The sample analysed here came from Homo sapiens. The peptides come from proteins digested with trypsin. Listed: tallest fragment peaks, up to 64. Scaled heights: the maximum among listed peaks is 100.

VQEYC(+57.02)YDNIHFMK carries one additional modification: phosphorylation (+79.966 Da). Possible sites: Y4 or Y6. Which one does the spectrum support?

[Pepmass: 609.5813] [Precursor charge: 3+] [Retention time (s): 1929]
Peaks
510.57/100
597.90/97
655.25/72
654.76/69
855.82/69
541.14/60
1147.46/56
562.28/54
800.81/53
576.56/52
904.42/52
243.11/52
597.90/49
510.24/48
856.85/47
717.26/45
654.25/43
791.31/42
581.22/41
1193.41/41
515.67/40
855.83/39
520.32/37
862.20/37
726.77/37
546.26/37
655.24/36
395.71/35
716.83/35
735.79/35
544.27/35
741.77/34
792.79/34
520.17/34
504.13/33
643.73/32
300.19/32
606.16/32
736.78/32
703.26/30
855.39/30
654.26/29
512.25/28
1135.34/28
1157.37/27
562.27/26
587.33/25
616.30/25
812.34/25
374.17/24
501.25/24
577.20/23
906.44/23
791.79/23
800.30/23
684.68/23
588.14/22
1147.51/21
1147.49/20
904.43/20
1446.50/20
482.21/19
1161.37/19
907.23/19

Modification site Y6, peptide VQEYC(+57.02)Y(+79.97)DNIHFMK. The assignment to Y6 agrees with y9++ at 654.25 and y8+ at 1147.46, while the assignment to Y4 does not.

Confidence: 99%
Annotation:
ion	m/z
y4-H2O+	544.27
y4+	562.28
y12+++	576.56
y9++	654.25
y10-H2O++	726.77
y11-NH3++	791.79
y11++	800.30
y12-NH3++	855.82
y7+	904.43
b8-NH3+	1135.34
y8+	1147.46